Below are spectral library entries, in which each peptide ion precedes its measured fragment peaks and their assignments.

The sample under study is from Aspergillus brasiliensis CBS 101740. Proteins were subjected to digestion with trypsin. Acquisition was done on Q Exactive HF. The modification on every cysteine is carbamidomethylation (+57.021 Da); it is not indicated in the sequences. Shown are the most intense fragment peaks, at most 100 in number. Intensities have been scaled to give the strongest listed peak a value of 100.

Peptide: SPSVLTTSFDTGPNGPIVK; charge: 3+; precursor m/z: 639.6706
138.3732 12
147.1123 39 y(1)
157.0971 34 a(2)
185.0913 22 b(2)
189.0870 15 TS internal
199.0719 17
205.6215 16
206.3334 13
207.1122 16
214.1182 20
246.1807 22 y(2)
254.1144 24 b(3)-H2O
261.1607 14
263.1017 18 FD internal
272.1222 31 b(3)
284.1617 14 PSV internal
297.1165 13
302.5752 26
325.1860 15
350.1333 21 SFD internal
353.1802 16 b(4)-H2O
362.7189 65 y(7) 2+
371.1925 20 b(4)
484.2746 20 b(5)
513.3362 33 y(5)
536.2729 15
617.5703 14
627.3777 25 y(6)
724.4360 100 y(7)
755.3997 26 b(8)-H2O
781.4530 63 y(8)
882.4977 37 y(9)
997.5288 22 y(10)
Confidence in the match: firm, 99%

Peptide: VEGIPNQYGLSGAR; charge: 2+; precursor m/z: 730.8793
110.0716 7
121.6467 7
129.1022 19
136.0759 7 imm Y
136.2194 5
143.1177 8
147.1141 6
175.1186 12 y(1)
201.1226 13 a(2)
212.1031 7 PN internal
229.1171 28 b(2)
286.1400 60 b(3)
302.5748 17
302.6164 14
371.2280 23
384.4773 6
484.2176 6
531.7667 11 y(10) 2+
560.3107 11 y(6)
566.3236 6
640.5983 6
657.8315 7
702.4276 15
723.3794 10 y(7)
851.4365 11 y(8)
1062.5295 100 y(10)
Confidence in the match: firm, 99%